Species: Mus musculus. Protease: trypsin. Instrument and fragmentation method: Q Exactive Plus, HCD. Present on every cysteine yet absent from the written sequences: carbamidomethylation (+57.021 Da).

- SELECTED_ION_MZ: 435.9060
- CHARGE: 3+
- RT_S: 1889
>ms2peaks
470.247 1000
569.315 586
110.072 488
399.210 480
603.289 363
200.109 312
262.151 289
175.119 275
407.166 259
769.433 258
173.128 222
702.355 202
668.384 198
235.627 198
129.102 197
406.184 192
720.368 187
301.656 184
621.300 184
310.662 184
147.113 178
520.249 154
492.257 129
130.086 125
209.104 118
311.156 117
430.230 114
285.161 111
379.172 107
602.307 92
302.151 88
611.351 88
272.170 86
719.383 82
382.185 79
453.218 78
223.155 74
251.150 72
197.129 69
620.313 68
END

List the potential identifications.
QGTHITVVAHSR
Reliability: confident, 99%
Runners-up: -

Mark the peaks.
110.072 is Imm-H, 175.119 is y1, 200.109 is y3 2+, 209.104 is internal AH, 223.155 is internal HI-CO, 235.627 is y4 2+, 251.150 is internal HI, 262.151 is y2, 285.161 is y5 2+, 310.662 is b6-H2O 2+, 311.156 is b6-NH3 2+, 382.185 is y3-NH3, 399.210 is y3, 406.184 is b4-H2O, 407.166 is b4-NH3, 430.230 is precursor-NH3 3+, 453.218 is y4-NH3, 470.247 is y4, 520.249 is b5-NH3, 569.315 is y5, 620.313 is b6-H2O, 621.300 is b6-NH3, 668.384 is y6, 719.383 is b7-H2O, 720.368 is b7-NH3, 769.433 is y7

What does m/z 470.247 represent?
m/z 470.247 = y4; the last 4 residues (AHSR), charge 1+.

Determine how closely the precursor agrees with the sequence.
Referenced to the computed m/z of 435.9056, the error is +0.9 ppm.